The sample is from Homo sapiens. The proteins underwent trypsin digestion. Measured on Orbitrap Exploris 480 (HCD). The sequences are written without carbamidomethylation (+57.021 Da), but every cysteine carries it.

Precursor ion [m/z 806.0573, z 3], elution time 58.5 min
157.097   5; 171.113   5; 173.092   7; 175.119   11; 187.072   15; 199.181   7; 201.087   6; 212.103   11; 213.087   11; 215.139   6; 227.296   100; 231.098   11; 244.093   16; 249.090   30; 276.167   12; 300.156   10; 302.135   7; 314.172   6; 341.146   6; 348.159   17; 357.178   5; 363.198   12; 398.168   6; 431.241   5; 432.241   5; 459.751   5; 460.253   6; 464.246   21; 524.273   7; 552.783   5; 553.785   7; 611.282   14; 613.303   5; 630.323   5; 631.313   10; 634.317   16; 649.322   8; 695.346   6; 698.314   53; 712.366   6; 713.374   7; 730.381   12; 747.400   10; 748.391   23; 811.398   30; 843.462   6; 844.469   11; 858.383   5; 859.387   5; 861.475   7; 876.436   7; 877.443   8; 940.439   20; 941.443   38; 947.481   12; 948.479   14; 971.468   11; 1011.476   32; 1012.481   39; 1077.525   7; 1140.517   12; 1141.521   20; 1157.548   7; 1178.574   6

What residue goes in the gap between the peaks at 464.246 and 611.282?
The match is methionine (M) with oxidation: gap 147.036, residue mass 147.035.

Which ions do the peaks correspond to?
| m/z | ion |
|---|---|
| 175.119 | y1 +R |
| 276.167 | y2 +T |
| 363.198 | y3 +S |
| 464.246 | y4 +T |
| 611.282 | y5 +M[Oxidation] |
| 698.314 | y6 +S |
| 811.398 | y7 +I |
| 940.439 | y8 +E |
| 1011.476 | y9 +A |
| 1140.517 | y10 +E |
| 249.090 | b2 +M[Oxidation]T |
| 348.159 | b3 +V |
| 649.322 | b6 +STL |
| 748.391 | b7 +V |
| 861.475 | b8 +L |
| 634.317 | y6-CH4SO |
| 341.146 | y6-NH3^2+ |
| 747.400 | y7-CH4SO |
| 876.436 | y8-CH4SO |
| 947.481 | y9-CH4SO |
| 631.313 | b6-H2O |
| 730.381 | b7-H2O |
| 843.462 | b8-H2O |
| 244.093 | internal GEG |
| 300.156 | internal LGE |
| 302.135 | internal ATE |
| 314.172 | internal AEI |
| 357.178 | internal LGEG |
| 1012.481 | y9 13C |

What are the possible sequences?
- M[Oxidation]TVSTLVLGEGATEAEISM[Oxidation]TSTR: secure

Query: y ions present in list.
y1, y2, y3, y4, y5, y6, y7, y8, y9 and y10.

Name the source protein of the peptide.
Protein AMBP (AMBP, P02760), residues 63 to 85.

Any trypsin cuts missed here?
Missed sites: 0.